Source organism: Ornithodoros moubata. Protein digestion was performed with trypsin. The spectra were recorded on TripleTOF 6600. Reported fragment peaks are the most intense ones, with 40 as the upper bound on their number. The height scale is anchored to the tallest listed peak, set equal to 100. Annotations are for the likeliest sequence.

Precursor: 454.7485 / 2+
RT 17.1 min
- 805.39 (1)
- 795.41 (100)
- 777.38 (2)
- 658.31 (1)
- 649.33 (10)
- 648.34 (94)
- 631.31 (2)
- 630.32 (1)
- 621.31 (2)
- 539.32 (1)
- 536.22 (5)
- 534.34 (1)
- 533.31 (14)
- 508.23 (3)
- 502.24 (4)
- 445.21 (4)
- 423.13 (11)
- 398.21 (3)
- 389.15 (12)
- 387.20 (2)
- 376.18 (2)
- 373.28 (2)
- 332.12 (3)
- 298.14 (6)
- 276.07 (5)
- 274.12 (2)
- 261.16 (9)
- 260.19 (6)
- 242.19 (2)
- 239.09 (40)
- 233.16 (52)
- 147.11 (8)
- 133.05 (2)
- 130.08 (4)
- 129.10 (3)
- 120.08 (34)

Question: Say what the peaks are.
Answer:
mz,ion
147.11,y1
260.19,y2
373.28,y3
533.31,y4
648.34,y5
795.41,y6
398.21,y6^2
261.16,b2
376.18,b3
536.22,b4
129.10,y1-H2O
130.08,y1-NH3
242.19,y2-H2O
630.32,y5-H2O
777.38,y6-H2O
233.16,a2
508.23,a4
274.12,internal-C[+57.0215]L
276.07,internal-DC[+57.0215]
387.20,internal-C[+57.0215]LL
389.15,internal-DC[+57.0215]L
423.13,internal-FDC[+57.0215]
502.24,internal-DC[+57.0215]LL
120.08,immonium F

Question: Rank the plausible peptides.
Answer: LFDC[+57.0215]LLK
Probability correct: 99%